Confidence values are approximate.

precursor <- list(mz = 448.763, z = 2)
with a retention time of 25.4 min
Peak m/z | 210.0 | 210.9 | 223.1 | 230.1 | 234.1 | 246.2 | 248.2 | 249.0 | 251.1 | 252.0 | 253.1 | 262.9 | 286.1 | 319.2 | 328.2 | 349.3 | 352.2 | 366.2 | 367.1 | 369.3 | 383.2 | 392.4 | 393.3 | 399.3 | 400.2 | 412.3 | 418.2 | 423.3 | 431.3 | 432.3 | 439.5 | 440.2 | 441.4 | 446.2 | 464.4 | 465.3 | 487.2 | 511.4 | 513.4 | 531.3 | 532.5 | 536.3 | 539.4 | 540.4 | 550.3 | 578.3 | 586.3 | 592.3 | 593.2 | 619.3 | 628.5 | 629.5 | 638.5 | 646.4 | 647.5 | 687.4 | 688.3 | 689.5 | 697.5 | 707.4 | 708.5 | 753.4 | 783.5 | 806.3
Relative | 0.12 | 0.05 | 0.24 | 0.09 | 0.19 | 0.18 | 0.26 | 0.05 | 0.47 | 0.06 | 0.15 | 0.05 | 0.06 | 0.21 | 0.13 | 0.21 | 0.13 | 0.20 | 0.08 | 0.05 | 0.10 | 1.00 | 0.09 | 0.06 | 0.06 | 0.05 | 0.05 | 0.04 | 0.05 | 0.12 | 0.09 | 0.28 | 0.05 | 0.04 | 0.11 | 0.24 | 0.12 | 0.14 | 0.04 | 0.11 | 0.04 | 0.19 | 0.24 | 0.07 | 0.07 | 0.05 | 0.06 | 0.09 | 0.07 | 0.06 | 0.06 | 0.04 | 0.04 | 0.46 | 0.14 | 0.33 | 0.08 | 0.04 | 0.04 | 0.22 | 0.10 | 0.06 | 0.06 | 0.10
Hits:
1) LHDVIATK | 0.99
Modified residues: none
Chemical formula: C40H69N11O12
Calculated monoisotopic mass: 895.5127 Da
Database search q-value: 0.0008
Stretches of unproven order: T7-K8
Assignments:
  392.4 y7(2+)
  251.1 b2
  646.4 y6
  248.2 y2
  223.1 a2
  465.3 b4
  319.2 y3
  366.2 b3
  647.5 y6 M+1
  432.3 y4
  531.3 y5
  230.1 y2-18
  550.3 a5
  783.5 y7
  578.3 b5
  532.5 y5 M+1
  513.4 y5-18

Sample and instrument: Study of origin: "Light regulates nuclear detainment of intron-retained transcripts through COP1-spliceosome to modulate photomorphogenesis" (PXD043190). Sample from Arabidopsis thaliana. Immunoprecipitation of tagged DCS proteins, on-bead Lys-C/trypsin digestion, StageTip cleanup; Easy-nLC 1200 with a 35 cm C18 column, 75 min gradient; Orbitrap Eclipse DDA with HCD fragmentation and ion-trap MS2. Recorded for this sample: genotype: DCS6 overexpression (YFP tag); treatment: immunoprecipitation bait DCS6 (YFP tag). The sample was digested using trypsin. Fragmented using HCD. Fragments were measured at unit resolution, so match them within 0.5 m/z.